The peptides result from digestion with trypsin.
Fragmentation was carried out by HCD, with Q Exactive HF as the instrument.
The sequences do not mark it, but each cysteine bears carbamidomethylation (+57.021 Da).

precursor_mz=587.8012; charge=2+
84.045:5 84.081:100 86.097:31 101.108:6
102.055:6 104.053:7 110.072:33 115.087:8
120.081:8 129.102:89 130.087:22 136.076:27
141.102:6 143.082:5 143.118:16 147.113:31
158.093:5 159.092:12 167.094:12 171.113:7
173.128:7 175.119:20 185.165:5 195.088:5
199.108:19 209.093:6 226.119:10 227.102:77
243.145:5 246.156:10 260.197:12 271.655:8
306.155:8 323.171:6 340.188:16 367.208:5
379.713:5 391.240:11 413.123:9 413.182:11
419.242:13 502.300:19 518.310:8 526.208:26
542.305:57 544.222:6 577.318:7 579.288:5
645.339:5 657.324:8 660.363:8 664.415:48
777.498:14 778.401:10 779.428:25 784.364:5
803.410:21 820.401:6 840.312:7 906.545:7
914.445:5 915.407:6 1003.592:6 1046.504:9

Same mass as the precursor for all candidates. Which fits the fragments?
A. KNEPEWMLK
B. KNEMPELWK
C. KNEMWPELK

The answer is A. For the b and y ions, the match counts are 9 for A, 4 for B and 6 for C.

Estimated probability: 0.99
Fragment annotation: E-H2O immonium = 84.045; K-NH3 immonium = 84.081; L/I immonium = 86.097; a1 = 101.108; E immonium = 102.055; M immonium = 104.053; y1-H2O = 129.102; y1-NH3 = 130.087; y1 = 147.113; W immonium = 159.092; b2-NH3 = 226.119; b2 = 243.145; y2 = 260.197; y3 = 391.240; int(PEW) = 413.182; int(PEWM) = 544.222; y4 = 577.318; p-NH3++ = 579.288; b6 = 784.364; y6 = 803.410; y7-H2O = 914.445; b7 = 915.407; y8 = 1046.504